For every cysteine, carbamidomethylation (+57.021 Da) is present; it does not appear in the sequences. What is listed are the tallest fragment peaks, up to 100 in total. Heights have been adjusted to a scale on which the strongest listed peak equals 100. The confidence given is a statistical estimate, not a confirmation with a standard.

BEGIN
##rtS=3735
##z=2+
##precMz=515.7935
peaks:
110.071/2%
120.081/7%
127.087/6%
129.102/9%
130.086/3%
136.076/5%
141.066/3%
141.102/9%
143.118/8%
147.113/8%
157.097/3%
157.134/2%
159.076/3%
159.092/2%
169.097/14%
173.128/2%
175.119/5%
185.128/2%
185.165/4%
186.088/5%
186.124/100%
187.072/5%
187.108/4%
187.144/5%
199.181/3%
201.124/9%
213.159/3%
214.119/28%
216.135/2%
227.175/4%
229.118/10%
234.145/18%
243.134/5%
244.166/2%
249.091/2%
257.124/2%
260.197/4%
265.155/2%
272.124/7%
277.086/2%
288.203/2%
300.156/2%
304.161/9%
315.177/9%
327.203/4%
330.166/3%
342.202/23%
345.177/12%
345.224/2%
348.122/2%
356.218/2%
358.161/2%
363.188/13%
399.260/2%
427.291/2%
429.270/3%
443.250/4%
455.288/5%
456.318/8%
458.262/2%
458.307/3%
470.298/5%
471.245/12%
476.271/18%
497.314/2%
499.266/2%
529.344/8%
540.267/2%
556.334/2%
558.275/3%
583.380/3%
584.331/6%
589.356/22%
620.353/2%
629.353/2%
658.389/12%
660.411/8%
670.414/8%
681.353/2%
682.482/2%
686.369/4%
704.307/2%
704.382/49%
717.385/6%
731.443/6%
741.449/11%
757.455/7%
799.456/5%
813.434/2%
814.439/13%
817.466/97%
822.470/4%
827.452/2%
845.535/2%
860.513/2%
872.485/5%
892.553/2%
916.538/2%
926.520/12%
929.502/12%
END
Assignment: NVIDILESK (0.99)
Monoisotopic mass: 1029.5706 Da; Mass error: +1.8 ppm; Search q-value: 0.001; Precursor neutral mass: 1029.572 Da; Order not fixed by the main ion series: none
Peak annotations: 147.113 -> y1+ +K, 234.145 -> y2+ +S, 363.188 -> y3+ +E, 476.271 -> y4+ +L, 589.356 -> y5+ +I, 704.382 -> y6+ +D, 817.466 -> y7+ +I, 916.538 -> y8+ +V, 214.119 -> b2+ +NV, 327.203 -> b3+ +I, 129.102 -> y1-H2O+, 130.086 -> y1-NH3+, 216.135 -> y2-H2O+, 345.177 -> y3-H2O+, 458.262 -> y4-H2O+, 686.369 -> y6-H2O+, 799.456 -> y7-H2O+, 186.124 -> a2+, 185.165 -> internal VI-CO, 199.181 -> internal IL-CO, 201.124 -> internal ID-CO, 213.159 -> internal VI, 227.175 -> internal IL, 229.118 -> internal ID, 243.134 -> internal LE, 330.166 -> internal LES, 342.202 -> internal IDI, 356.218 -> internal ILE, 443.250 -> internal ILES, 455.288 -> internal IDIL, 471.245 -> internal DILE

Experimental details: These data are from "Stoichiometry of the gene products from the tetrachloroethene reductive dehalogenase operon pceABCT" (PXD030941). Digestion was done with trypsin. The data come from Orbitrap Exploris 480.